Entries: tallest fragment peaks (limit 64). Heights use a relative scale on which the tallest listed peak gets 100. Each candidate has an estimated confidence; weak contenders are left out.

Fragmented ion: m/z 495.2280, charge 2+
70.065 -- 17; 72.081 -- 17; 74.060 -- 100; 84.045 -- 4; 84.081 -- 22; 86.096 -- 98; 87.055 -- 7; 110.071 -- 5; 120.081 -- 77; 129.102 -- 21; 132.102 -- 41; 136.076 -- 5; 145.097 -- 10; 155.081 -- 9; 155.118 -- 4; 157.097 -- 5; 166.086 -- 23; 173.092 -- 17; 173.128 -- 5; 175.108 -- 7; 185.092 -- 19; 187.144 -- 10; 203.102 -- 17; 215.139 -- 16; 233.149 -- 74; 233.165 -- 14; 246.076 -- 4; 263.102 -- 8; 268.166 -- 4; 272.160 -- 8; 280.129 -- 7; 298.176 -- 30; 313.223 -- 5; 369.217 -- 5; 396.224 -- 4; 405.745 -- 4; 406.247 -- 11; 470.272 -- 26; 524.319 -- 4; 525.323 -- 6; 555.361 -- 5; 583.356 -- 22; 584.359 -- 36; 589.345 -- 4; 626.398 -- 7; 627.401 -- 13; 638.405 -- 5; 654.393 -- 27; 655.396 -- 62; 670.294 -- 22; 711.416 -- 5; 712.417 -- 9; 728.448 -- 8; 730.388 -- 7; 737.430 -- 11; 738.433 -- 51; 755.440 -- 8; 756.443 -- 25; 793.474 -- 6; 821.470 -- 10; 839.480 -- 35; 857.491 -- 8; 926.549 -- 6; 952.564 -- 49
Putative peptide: TAFPGWSSH
Conf.: 0.90
Alternatives: -
Error: +1.2 ppm | Cleavages seen: 2 of 8 | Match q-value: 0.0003 | Source protein: Rotatin (RTTN, Q86VV8) | Residues whose order the peaks leave open: T1-A2, P4-H9
Peak labels:
imm P	70.065
a1	74.060
imm H	110.071
imm F	120.081
a2	145.097
b2-H2O	155.081
b2	173.092
y6	670.294
Likely co-fragmented peptide: RAIELATTL/2 at m/z 494.30, with y1 132.102, y2 233.149, b4 470.272, b5 583.356, b6 654.393, b7 755.440

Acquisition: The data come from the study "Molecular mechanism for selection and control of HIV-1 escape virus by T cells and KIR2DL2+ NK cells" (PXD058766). Species in the dataset: Homo sapiens and Human immunodeficiency virus 1. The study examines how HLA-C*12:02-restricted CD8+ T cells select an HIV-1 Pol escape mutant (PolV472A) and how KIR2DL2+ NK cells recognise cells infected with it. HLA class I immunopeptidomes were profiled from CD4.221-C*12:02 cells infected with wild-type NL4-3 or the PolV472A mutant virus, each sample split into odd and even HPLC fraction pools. Sample conditions: strain: CD4.221-C*12:02; material: B lymphoblastoid cells; treatment: HIV-1 NL4-3 PolV472A infection; genotype: virus Pol V472A mutant; time: 3 days post infection; extract: HLA class I peptides (W6/32 immunoprecipitation); fraction: even fraction pool. Enzyme field: none; sample not digested. What were the spectra measured on? Q Exactive HF.